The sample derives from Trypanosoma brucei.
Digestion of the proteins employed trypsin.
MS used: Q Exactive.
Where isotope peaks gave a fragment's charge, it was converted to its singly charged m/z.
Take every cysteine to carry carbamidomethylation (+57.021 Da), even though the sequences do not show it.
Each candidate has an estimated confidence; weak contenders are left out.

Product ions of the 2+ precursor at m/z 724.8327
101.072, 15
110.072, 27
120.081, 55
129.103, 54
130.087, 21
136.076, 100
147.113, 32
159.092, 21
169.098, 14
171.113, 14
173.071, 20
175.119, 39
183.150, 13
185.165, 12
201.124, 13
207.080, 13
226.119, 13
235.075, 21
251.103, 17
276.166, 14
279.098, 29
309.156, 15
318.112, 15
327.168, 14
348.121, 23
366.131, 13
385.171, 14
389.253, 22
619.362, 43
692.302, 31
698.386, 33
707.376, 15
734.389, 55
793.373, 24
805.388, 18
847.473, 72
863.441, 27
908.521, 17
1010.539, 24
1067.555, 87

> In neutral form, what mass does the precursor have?
1447.651 Da, which is the difference m/z − 1.00728 multiplied by 2.

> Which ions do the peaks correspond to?
175.119 = y1, 276.166 = y2, 389.253 = y3, 619.362 = y5, 734.389 = y6, 847.473 = y7, 1010.539 = y8, 1067.555 = y9, 235.075 = b2, 318.112 = b3-CH4SO, 207.080 = a2, 136.076 = Imm-Y

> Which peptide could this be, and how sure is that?
M[+15.9949]SM[+15.9949]GYLDMVLTR
Certainty: high, 99%
Not ruled out: none close

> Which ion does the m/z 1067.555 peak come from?
m/z 1067.555 is identified as y9, representing the last 9 residues (GYLDMVLTR), charge 1+.